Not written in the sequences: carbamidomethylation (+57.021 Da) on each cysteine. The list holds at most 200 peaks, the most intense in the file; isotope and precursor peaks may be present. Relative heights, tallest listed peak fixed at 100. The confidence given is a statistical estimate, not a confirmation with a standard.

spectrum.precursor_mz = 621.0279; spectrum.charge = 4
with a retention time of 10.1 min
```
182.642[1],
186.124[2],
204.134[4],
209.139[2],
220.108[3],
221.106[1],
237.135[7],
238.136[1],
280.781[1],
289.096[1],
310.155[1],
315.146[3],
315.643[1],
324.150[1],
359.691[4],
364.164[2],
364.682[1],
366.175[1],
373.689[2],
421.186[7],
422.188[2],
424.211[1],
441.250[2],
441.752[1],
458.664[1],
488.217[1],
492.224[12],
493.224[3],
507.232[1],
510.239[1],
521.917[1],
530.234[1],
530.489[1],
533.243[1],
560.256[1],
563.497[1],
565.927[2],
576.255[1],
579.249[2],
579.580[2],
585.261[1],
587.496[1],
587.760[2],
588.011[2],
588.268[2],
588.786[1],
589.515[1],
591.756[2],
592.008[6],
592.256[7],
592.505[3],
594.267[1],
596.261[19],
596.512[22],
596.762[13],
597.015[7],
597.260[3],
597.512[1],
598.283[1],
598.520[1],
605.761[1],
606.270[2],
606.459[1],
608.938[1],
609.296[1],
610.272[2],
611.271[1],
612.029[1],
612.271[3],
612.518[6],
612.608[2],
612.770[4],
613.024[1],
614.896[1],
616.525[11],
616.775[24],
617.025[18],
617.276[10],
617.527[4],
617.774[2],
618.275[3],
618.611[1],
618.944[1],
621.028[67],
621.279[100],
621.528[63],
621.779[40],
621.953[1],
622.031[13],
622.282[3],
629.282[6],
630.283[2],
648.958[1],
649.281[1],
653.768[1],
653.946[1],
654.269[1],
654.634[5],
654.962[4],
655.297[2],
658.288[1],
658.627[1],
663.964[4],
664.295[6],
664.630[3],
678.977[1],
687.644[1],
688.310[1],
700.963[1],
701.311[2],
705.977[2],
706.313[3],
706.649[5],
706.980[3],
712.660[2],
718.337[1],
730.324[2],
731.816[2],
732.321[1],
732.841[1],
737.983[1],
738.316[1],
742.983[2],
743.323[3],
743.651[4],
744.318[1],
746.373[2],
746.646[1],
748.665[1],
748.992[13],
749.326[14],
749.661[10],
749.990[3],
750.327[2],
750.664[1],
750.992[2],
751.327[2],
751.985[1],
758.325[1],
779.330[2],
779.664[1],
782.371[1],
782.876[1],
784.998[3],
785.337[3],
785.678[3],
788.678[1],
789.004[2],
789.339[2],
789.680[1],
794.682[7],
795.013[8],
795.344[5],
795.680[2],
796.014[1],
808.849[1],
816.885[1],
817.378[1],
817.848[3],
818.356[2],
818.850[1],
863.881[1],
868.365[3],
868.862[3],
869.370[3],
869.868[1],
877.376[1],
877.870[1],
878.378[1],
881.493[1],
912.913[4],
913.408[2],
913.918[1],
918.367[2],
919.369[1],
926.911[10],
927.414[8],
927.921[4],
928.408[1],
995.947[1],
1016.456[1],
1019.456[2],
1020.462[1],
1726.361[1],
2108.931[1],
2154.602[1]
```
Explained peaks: 204.134 -> y_2; 364.164 -> y_3; 421.186 -> y_4; 492.224 -> y_5; 629.282 -> y_6; 315.146 -> y_6²⁺; 758.325 -> y_7; 918.367 -> y_8; 653.768 -> y_11²⁺; 731.816 -> y_12²⁺; 488.217 -> y_12³⁺; 817.848 -> y_14²⁺; 868.365 -> y_15²⁺; 579.249 -> y_15³⁺; 653.946 -> y_17³⁺; 705.977 -> y_18³⁺; 748.992 -> y_19³⁺; 794.682 -> y_20³⁺; 596.261 -> y_20⁴⁺; 237.135 -> b_2; 366.175 -> b_3; 746.373 -> b_6; 373.689 -> b_6²⁺; 424.211 -> b_7²⁺; 1019.456 -> b_9; 510.239 -> b_9²⁺; 718.337 -> b_12²⁺; 782.371 -> b_13²⁺; 521.917 -> b_13³⁺; 926.911 -> b_15²⁺; 663.964 -> b_16³⁺; 687.644 -> b_17³⁺; 186.124 -> y_2-H2O; 808.849 -> y_14-H2O²⁺; 364.682 -> b_6-H2O²⁺; 209.139 -> a_2; 616.525 -> precursor-H2O⁴⁺; 616.775 -> precursor-NH3⁴⁺; 621.028 -> precursor⁴⁺; 289.096 -> int. QC; 238.136 -> b_2 M+1; 422.188 -> y_4 M+1; 493.224 -> y_5 M+1; 579.580 -> y_15³⁺ M+1; 596.512 -> y_20⁴⁺ M+1; 596.762 -> y_20⁴⁺ M+2; 597.015 -> y_20⁴⁺ M+3; 617.025 -> precursor-NH3⁴⁺ M+1; 617.276 -> precursor-NH3⁴⁺ M+2; 617.527 -> precursor-NH3⁴⁺ M+3; 621.279 -> precursor⁴⁺ M+1; 621.528 -> precursor⁴⁺ M+2; 621.779 -> precursor⁴⁺ M+3; 630.283 -> y_6 M+1; 654.269 -> y_11²⁺ M+1; 664.295 -> b_16³⁺ M+1; 664.630 -> b_16³⁺ M+2; 706.313 -> y_18³⁺ M+1; 706.649 -> y_18³⁺ M+2; 706.980 -> y_18³⁺ M+3; 732.321 -> y_12²⁺ M+1; 749.326 -> y_19³⁺ M+1; 749.661 -> y_19³⁺ M+2; 749.990 -> y_19³⁺ M+3; 782.876 -> b_13²⁺ M+1; 795.013 -> y_20³⁺ M+1; 795.344 -> y_20³⁺ M+2; 795.680 -> y_20³⁺ M+3; 818.356 -> y_14²⁺ M+1; 868.862 -> y_15²⁺ M+1; 869.370 -> y_15²⁺ M+2; 869.868 -> y_15²⁺ M+3; 919.369 -> y_8 M+1; 927.414 -> b_15²⁺ M+1; 927.921 -> b_15²⁺ M+2; 1020.462 -> b_9 M+1
First choice: VHERSHTGDRPYQCEHAGCGK (99%)
Modifications: only the fixed ones
Formula: C100H153N37O34S2
Explained intensity: 77%
Bonds covered: 16 of 20
Neutral mass: 2480.082 Da
Order not fixed by the main ion series: S5-H6, G8-D9, P11-Y12, G20-K21

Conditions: Taxon: Homo sapiens. Conditions of this sample: strain: U2OS; treatment: untreated; time: 0 h; extract: His10-SUMO-2 conjugate purification (denaturing). Proteolysis: trypsin. The technique used to fragment the peptides was HCD.